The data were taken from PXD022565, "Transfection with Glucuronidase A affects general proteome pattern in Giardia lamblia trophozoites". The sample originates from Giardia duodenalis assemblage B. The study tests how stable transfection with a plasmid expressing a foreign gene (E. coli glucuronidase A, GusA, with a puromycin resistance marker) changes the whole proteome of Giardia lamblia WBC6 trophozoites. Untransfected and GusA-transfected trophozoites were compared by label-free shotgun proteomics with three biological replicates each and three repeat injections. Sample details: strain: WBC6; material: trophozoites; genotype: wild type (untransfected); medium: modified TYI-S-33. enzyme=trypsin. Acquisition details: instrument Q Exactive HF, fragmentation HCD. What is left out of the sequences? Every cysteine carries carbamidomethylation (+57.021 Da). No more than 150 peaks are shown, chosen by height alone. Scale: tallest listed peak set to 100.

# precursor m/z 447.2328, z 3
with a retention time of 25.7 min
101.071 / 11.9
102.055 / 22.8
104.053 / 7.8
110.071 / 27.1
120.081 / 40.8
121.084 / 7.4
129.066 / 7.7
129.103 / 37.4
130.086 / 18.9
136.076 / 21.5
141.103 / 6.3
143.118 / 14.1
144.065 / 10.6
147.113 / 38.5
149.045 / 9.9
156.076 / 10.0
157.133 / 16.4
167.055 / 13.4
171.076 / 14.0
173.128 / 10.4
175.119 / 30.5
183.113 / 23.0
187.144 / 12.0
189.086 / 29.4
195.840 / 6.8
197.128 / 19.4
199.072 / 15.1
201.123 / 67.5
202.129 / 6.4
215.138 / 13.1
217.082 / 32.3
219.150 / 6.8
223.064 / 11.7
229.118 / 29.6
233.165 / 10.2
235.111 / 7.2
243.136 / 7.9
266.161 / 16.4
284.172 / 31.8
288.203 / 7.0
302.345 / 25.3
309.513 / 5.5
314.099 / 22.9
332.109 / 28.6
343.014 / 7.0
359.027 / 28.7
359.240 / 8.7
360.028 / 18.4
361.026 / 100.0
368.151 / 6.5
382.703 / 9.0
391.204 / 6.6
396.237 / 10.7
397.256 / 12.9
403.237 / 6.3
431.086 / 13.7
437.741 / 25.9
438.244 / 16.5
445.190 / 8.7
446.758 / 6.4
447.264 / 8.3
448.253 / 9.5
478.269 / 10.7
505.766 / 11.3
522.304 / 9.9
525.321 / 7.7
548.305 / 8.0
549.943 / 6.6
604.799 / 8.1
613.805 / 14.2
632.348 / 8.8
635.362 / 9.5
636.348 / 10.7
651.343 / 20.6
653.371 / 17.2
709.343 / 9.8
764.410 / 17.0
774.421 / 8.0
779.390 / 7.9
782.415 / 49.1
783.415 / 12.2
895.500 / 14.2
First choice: LDTDIEQQIHK (prob. 99%)
PTMs: none
Molecular formula: C57H94N16O21
Mass error: -1.0 ppm
Backbone bonds with an ion: 9 of 10
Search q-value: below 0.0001
Measured neutral mass: 1338.677 Da
Residues whose order the peaks leave open: none
Ion assignments: 201.123 = a2+, 782.415 = y6+, 147.113 = y1+, 129.103 = y1-H2O+, 284.172 = y2+, 229.118 = b2+, 332.109 = internal DTD, 110.071 = immonium H, 314.099 = internal DTD-H2O, 102.055 = immonium E, 130.086 = y1-NH3+, 653.371 = y5+, 764.410 = y6-H2O+, 266.161 = y2-H2O+, 613.805 = y10++, 895.500 = y7+, 397.256 = y3+, 783.415 = y6+ M+1, 101.071 = immonium Q, 505.766 = y8++, 636.348 = y5-NH3+, 382.703 = y6-H2O++, 445.190 = b4+, 604.799 = y10-H2O++, 202.129 = a2+ M+1